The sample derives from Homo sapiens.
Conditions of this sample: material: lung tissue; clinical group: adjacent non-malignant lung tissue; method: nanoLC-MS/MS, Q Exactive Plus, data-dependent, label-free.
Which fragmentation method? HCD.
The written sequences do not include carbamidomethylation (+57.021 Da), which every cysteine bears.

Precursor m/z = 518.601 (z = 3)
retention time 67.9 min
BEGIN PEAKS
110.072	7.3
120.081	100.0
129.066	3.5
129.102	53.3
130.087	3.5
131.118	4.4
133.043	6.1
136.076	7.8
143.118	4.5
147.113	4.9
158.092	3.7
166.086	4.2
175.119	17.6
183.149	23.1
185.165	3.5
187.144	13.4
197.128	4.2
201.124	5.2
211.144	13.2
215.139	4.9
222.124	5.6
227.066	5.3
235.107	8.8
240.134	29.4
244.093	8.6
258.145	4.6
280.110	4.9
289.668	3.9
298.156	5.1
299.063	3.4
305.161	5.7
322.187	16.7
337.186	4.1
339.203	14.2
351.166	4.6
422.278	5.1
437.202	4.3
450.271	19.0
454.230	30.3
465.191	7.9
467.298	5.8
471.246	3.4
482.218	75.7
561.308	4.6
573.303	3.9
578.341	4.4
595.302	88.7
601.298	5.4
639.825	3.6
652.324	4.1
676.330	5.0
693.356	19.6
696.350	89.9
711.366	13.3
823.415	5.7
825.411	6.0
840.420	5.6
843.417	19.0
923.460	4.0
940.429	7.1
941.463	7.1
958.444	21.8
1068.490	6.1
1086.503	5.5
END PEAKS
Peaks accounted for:
Imm-F 120.081
Imm-C(cam) 133.043
y1-NH3 158.092
y1 175.119
int(PL-CO) 183.149
int(TL-CO) 187.144
int(TL-H2O) 197.128
int(PL) 211.144
int(TL) 215.139
b2-H2O 240.134
int(QN[Deamidated]) 244.093
b2 258.145
b5-H2O++ 289.668
y4++ 298.156
y2-NH3 305.161
y2 322.187
b3-H2O 337.186
int(PLQ) 339.203
b4-H2O 450.271
int(PLQN[Deamidated]) 454.230
y3-NH3 465.191
int(KPLQ) 467.298
y3 482.218
y4 595.302
int(PLQN[Deamidated]F) 601.298
b6-H2O 693.356
y5 696.350
b6 711.366
y6-H2O 825.411
b7-H2O 840.420
y6 843.417
y7-H2O 940.429
y7 958.444
y8-H2O 1068.490
y8 1086.503
Best match: EKPLQN[Deamidated]FTLCFR 0.95
PTMs: deamidation on N6 | Monoisotopic mass: 1552.7708 Da | From protein: Serum amyloid P-component (APCS, P02743) | Residues: 46-57 | Protein's organism: Homo sapiens